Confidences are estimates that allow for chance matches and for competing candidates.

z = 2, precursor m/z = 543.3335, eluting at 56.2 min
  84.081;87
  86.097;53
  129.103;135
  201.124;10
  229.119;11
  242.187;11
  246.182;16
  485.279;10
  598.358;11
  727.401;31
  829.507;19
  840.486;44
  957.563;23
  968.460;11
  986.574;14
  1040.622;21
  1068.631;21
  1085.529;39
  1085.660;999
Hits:
- KQLDIELKV - 90%
Precursor mass error: +3.0 ppm; Share of listed intensity explained: 83%; Protein: Serine/threonine-protein kinase N2 (PKN2, Q16513); Protein's organism: Homo sapiens; Precursor neutral mass: 1084.652 Da
Matched peaks:
1085.660	precursor
84.081	K-17 immonium
86.097	L/I immonium
840.486	b7
727.401	b6
957.563	y8
829.507	y7
246.182	y2
598.358	b5
485.279	b4

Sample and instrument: Sample organism: Homo sapiens. The sample: run type: fraction series; strain: SK-N-MC expressing HLA-A*02:01; material: cells; health: Ewing sarcoma; treatment: untreated; extract: HLA class I peptides (bb7.2 immunoprecipitation); fraction: 2. Measurement was carried out with no protease digestion. The data come from Orbitrap Fusion.